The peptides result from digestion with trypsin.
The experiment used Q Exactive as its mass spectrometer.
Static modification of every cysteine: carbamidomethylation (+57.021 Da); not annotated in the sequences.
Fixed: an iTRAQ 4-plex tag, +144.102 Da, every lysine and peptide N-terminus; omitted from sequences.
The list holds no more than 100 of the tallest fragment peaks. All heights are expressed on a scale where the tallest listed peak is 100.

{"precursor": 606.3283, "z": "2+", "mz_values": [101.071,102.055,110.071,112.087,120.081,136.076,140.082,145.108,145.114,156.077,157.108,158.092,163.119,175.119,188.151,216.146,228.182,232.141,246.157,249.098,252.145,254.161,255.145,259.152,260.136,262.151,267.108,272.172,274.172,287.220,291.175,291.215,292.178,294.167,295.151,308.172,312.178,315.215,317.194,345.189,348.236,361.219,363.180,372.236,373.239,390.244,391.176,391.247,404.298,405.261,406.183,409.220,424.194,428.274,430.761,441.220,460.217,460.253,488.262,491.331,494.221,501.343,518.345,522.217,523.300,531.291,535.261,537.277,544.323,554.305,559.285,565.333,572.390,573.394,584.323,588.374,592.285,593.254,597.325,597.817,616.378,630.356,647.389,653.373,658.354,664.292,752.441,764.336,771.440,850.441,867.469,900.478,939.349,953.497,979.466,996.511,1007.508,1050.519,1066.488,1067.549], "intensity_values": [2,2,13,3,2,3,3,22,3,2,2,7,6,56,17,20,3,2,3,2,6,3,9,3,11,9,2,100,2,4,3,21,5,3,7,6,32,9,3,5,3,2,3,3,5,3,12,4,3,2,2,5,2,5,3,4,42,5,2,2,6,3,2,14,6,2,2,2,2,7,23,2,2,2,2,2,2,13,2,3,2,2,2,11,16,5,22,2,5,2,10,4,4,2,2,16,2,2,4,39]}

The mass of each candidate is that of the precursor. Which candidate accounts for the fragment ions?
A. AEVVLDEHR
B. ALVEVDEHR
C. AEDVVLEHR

C, AEDVVLEHR. Number of matched b and y ions: 9 for A, 7 for B and 15 for C.

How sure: 0.99
Fragment matches:
  175.119 y1+
  312.178 y2+
  441.220 y3+
  554.305 y4+
  653.373 y5+
  752.441 y6+
  867.469 y7+
  996.511 y8+
  216.146 b1+
  345.189 b2+
  460.217 b3+
  559.285 b4+
  658.354 b5+
  771.440 b6+
  900.478 b7+
  157.108 y1-H2O+
  158.092 y1-NH3+
  294.167 y2-H2O+
  295.151 y2-NH3+
  424.194 y3-NH3+
  537.277 y4-NH3+
  850.441 y7-NH3+
  188.151 a1+
  317.194 a2+
  531.291 a4+
  630.356 a5+
  597.325 p-H2O++
  597.817 p-NH3++
  249.098 internal EH-H2O
  267.108 internal EH
  102.055 imm. E
  110.071 imm. H
  112.087 imm. R-NH3
  145.108 intact tag